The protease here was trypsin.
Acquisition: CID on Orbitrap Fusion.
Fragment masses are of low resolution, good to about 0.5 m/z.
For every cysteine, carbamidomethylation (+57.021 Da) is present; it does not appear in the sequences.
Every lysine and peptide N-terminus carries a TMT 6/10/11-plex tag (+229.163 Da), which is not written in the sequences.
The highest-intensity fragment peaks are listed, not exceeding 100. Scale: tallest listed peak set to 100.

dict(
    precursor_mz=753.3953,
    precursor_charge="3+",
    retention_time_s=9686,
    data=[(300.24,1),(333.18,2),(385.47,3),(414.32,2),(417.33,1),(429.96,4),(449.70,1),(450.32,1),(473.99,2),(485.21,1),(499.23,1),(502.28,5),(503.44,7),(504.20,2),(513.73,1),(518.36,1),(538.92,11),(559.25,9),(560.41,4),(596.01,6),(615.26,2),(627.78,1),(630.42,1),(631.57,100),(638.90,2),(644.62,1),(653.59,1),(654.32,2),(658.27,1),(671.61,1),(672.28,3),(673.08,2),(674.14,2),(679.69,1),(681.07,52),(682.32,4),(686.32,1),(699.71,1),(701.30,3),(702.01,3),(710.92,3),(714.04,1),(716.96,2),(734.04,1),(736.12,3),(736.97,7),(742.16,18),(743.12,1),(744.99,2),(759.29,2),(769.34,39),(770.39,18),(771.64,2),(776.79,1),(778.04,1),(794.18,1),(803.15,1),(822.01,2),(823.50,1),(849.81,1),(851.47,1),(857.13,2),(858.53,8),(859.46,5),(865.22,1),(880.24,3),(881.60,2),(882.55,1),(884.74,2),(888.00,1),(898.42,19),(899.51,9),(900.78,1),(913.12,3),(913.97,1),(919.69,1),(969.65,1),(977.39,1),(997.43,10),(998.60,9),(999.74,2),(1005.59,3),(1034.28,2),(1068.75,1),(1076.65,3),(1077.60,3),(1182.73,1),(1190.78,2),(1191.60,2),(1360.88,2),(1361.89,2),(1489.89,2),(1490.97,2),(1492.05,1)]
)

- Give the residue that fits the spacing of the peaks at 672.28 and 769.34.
  Taking the difference yields 97.06, in agreement with proline (P), residue mass 97.05.

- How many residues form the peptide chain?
  Residue count: 19.

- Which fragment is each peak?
  y4 502.28, y5 559.25, y6 672.28, y7 769.34, y8 898.42, y9 997.43, y13++ 701.30, b5 759.29, b6 858.53, b7 1005.59, b8 1076.65, b8++ 538.92, b9 1190.78, b9++ 596.01, b10++ 631.57, b11 1360.88, b11++ 681.07, y6-H2O 654.32, y14-NH3++ 742.16, y5 iso1 560.41, y7 iso1 770.39, b6 iso1 859.46, y8 iso1 899.51, b9 iso1 1191.60, b11 iso1 1361.89

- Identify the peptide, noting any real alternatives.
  {"ALVDMVFANAVEPLGPDDR": "99%"}

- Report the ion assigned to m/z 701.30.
  m/z 701.30 is assigned as y13++, that is, the last 13 residues (FANAVEPLGPDDR), charge 2+.

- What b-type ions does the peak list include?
  b5, b6, b7, b8, b9, b10 and b11.

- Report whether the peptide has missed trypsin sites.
  Missed sites: 0.